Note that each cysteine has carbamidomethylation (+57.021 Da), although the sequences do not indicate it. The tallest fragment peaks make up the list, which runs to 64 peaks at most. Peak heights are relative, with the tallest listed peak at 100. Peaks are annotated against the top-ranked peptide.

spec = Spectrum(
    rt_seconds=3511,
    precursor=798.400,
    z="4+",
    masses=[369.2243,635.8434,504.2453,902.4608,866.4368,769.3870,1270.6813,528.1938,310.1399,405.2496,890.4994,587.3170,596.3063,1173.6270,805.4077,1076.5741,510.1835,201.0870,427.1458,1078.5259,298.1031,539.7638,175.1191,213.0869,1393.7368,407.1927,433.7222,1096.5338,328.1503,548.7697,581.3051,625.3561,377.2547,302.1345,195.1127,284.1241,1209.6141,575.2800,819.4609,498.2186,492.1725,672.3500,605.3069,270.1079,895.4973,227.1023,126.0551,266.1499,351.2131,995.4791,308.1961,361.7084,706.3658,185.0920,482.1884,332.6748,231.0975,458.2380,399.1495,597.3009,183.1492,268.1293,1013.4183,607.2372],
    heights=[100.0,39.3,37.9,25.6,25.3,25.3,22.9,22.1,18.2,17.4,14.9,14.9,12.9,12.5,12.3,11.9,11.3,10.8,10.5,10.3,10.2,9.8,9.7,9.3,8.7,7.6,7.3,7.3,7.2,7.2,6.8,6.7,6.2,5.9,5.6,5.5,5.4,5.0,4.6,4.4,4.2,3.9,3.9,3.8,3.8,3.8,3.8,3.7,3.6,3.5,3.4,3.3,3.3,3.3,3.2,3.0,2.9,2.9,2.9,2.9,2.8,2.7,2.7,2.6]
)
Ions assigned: y3 at 369.2243, y12^2 at 635.8434, internal PPPPD at 504.2453, y8 at 866.4368, y7 at 769.3870, y12 at 1270.6813, b5 at 528.1938, internal PPD at 310.1399, internal PPPL at 405.2496, y11^2 at 587.3170, y11 at 1173.6270, y10 at 1076.5741, b5-H2O at 510.1835, internal AE at 201.0870, b4 at 427.1458, b3 at 298.1031, y1 at 175.1191, internal PD at 213.0869, internal PPPD at 407.1927, y8^2 at 433.7222, internal ETP at 328.1503, y5 at 581.3051, internal PETLLA at 625.3561, internal AET at 302.1345, internal PP at 195.1127, internal AET-H2O at 284.1241, internal PPDPPA at 575.2800, internal PSTPD at 498.2186, a3 at 270.1079, internal PE at 227.1023, internal PPA at 266.1499, y3-H2O at 351.2131, internal PPL at 308.1961, internal PS at 185.0920, y6-H2O^2 at 332.6748, internal ET at 231.0975, a4 at 399.1495, b10-H2O at 1013.4183, b6-H2O at 607.2372
Best match: (-17.03)-QDAETPPPPDPPAPETLLAPPPLPSTPDPPR
Confidence: probable, 90%
Modified residues: cyclisation to pyroglutamate on the N-terminus; Calculated mass: 3189.5870 Da; Matched intensity: 75%; From protein: Proline and serine-rich protein 2 (PROSER2, Q86WR7)

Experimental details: The analysed material came from Homo sapiens. Proteins were cut into peptides with trypsin. Fragment ions were generated by HCD.